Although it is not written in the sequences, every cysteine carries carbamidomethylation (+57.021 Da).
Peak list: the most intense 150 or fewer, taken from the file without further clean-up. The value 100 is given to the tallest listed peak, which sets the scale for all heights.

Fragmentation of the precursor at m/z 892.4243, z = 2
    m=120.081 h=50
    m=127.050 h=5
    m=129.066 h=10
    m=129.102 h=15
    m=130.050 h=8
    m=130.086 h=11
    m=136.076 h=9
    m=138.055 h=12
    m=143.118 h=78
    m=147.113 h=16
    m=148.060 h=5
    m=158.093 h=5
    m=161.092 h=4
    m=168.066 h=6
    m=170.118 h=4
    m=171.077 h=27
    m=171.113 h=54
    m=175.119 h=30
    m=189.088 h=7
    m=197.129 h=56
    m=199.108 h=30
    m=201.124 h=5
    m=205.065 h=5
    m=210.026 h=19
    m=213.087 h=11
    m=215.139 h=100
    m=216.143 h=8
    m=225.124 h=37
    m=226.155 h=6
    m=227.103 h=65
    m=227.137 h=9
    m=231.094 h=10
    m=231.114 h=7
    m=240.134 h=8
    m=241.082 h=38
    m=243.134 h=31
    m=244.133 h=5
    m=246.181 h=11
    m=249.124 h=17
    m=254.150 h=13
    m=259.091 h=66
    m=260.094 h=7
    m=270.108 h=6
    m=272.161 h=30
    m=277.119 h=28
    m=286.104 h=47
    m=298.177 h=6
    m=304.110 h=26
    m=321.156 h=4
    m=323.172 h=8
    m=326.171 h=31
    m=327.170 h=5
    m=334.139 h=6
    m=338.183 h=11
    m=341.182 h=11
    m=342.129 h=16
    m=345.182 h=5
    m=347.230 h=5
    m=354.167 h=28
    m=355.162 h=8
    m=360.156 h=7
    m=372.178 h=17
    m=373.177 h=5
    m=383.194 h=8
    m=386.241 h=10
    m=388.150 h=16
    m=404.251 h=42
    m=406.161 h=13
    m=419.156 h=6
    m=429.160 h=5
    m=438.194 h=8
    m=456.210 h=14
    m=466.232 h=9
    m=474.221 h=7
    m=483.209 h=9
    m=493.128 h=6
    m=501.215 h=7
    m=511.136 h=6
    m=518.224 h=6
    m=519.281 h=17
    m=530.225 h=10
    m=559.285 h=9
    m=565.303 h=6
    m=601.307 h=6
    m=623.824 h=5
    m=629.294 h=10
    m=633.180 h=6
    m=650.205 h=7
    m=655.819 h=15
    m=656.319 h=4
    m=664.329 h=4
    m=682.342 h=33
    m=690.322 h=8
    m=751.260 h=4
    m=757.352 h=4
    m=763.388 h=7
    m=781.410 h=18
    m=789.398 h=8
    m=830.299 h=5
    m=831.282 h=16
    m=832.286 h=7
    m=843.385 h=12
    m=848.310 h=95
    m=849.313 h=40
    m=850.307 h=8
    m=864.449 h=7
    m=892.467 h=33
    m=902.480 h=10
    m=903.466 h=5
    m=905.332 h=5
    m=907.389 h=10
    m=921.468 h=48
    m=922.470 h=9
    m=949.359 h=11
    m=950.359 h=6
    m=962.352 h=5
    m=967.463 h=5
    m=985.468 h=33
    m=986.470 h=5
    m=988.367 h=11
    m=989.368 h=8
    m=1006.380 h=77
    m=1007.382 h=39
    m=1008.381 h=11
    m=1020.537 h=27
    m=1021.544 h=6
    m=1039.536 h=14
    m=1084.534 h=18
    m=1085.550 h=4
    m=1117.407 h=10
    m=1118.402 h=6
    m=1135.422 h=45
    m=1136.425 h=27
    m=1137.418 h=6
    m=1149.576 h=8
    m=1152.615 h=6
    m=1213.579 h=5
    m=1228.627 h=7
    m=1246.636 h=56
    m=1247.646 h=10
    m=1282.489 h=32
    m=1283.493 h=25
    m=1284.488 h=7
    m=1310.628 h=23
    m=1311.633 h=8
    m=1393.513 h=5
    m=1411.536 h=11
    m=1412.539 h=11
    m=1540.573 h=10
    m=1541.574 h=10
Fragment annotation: y1 147.113; y2 246.181; y3 347.230; y4 404.251; y5 519.281; y6 682.342; y7 781.410; y9 985.468; y10 1084.534; y11 1213.579; y12 1310.628; y12^2 655.819; b2 171.113; b3 272.161; b5 474.221; y1-18 129.102; y1-17 130.086; y4-18 386.241; y6-18 664.329; y8-64 864.449; y9-64 921.468; y9-18 967.463; y10-64 1020.537; y11-64 1149.576; y12-64 1246.636; y12-64^2 623.824; b3-18 254.150; b4-18 341.182; b5-18 456.210; a2 143.118; internal PEV 326.171; internal DPE 342.129; internal PEVG 383.194; internal SDPE 429.160; internal PEVGM[Oxidation] 530.225; internal PEVGM[Oxidation]V 629.294; immonium Y 136.076; y12^2+i 656.319; y9-64+i 922.470; y9+i 986.470; y10-64+i 1021.544; y12-64+i 1247.646; y12+i 1311.633
Proposed peptides:
- GITSDPEVGM[Oxidation]VYDGTVK, probability 99%
Chemical formula: C76H122N18O29S
Calculated monoisotopic mass: 1782.8346 Da
Mass error: -0.3 ppm
Intensity explained: 31%
Backbone bonds with an ion: 13 of 16
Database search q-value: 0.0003
Protein match: Polyribonucleotide nucleotidyltransferase (pnp, Q73NW1)
Taxon: Treponema denticola

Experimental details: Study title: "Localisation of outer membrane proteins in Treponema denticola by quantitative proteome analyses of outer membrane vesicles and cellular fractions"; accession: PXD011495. The sample material stems from Treponema denticola ATCC 35405. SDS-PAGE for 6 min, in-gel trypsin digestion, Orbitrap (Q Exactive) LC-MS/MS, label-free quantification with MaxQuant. Conditions of this sample: strain: ATCC 35405. The digesting enzyme was trypsin. Tandem mass spectra were obtained on Q Exactive by means of HCD fragmentation.